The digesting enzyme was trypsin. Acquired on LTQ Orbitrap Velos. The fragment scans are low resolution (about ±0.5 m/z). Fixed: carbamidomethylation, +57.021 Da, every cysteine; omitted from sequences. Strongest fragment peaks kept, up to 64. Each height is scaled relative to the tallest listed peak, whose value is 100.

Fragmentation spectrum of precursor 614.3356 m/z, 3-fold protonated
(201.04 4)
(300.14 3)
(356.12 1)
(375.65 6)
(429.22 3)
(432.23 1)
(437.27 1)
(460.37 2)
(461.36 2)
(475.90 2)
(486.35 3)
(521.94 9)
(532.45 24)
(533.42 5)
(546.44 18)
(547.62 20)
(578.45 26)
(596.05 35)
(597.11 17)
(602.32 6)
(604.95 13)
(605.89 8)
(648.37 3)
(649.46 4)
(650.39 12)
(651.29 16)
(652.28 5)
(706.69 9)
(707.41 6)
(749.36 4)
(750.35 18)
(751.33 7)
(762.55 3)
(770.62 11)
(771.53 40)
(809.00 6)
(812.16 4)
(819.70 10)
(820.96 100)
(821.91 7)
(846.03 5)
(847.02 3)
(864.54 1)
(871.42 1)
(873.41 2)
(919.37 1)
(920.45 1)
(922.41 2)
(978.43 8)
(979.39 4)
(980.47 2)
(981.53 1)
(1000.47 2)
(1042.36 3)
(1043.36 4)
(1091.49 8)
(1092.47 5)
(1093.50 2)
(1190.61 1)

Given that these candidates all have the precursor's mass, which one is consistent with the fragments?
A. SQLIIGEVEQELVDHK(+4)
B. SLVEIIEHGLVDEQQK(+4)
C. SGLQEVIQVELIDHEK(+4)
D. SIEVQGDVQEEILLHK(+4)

Answer: B, SLVEIIEHGLVDEQQK(+4). The b and y ions that match come to 1 for A, 20 for B, 2 for C and 5 for D.

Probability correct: 0.99
Annotated peaks:
- 820.96: y14++
- 771.53: y13++
- 596.05: b11++
- 547.62: y14+++
- 750.35: y6
- 546.44: b10++
- 651.29: y5
- 650.39: y11++
- 706.69: y12++
- 1091.49: b10
- 978.43: b9
- 751.33: y6 isotope
- 375.65: y6++
- 846.03: b15++
- 1092.47: b10 isotope
- 652.28: y5 isotope
- 201.04: b2
- 979.39: b9 isotope
- 429.22: b4
- 300.14: b3
- 1190.61: b11